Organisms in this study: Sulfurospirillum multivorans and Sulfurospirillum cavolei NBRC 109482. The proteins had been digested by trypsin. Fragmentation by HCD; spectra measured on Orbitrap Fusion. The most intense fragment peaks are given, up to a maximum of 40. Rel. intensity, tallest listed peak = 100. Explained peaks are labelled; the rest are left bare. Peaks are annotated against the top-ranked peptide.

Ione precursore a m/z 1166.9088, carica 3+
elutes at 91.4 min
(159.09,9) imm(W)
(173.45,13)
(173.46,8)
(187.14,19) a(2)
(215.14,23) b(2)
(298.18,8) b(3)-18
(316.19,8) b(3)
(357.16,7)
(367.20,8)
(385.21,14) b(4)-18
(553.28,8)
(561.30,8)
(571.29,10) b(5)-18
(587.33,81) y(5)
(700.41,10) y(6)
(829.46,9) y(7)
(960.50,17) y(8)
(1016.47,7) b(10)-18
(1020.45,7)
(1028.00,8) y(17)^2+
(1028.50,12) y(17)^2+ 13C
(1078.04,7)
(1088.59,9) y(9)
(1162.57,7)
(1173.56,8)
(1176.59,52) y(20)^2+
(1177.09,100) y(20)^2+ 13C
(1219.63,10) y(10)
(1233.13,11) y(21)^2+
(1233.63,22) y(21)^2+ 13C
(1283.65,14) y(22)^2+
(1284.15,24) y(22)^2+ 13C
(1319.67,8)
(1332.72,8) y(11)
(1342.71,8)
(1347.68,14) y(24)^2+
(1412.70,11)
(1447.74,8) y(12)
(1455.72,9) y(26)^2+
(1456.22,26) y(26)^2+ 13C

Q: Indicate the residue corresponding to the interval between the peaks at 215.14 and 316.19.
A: A difference of 101.05 is observed; it matches threonine (T), residue mass 101.05.

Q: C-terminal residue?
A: Residue: arginine (R).

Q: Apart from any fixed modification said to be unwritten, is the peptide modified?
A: None to report.

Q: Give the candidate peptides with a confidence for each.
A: TLTSWSEGATLPTVSYEDLDIMKMEIPPAFR
Confidence: 99%

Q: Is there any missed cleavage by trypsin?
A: Yes: after K23 (1 in all).

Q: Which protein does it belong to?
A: Fumarate reductase flavoprotein subunit (frdA, A0AA86AJI6, Sulfurospirillum multivorans), residues 569 to 599.

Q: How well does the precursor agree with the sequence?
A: Theory gives m/z 1166.9106; the error is then -1.5 ppm.

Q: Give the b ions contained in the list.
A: b2 and b3.